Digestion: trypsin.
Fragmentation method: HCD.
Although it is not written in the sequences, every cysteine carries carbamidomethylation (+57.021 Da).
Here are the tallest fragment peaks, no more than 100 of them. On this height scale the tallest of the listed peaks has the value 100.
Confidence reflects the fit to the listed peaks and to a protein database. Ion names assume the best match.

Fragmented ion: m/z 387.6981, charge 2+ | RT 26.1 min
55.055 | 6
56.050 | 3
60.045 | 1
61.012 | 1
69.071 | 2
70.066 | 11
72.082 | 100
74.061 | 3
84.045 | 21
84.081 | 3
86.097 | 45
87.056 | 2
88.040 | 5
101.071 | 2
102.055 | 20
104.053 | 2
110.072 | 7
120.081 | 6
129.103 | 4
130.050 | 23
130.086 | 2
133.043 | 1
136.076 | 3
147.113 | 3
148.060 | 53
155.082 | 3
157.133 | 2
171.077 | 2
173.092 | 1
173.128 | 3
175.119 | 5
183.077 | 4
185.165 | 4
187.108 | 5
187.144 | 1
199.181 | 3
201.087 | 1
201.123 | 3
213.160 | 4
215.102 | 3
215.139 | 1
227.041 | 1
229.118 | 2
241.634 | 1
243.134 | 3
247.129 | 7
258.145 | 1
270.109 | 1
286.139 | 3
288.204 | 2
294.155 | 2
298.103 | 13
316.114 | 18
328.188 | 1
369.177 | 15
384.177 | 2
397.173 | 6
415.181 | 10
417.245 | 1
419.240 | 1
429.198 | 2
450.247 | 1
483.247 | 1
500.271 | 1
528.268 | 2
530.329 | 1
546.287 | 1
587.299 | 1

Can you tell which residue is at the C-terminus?
The residue is glutamate (E).

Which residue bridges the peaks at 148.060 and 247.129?
Spacing 99.069 -> valine (V), residue mass 99.068.

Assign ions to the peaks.
72.082 immonium V | 148.060 y1 | 86.097 immonium L/I | 130.050 y1-H2O | 84.045 immonium E-H2O | 102.055 a1 | 316.114 b3 | 298.103 b3-H2O | 415.181 b4 | 247.129 y2 | 397.173 b4-H2O | 187.108 internal DV-CO | 88.040 immonium D | 183.077 b2-H2O | 185.165 internal VI-CO | 213.160 internal VI | 286.139 internal ADV | 215.102 internal DV | 229.118 y2-H2O | 528.268 b5 | 328.188 internal DVI | 500.271 a5 | 201.087 b2 | 173.092 a2

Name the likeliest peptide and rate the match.
EADVIVE
Reliability: probable, 95%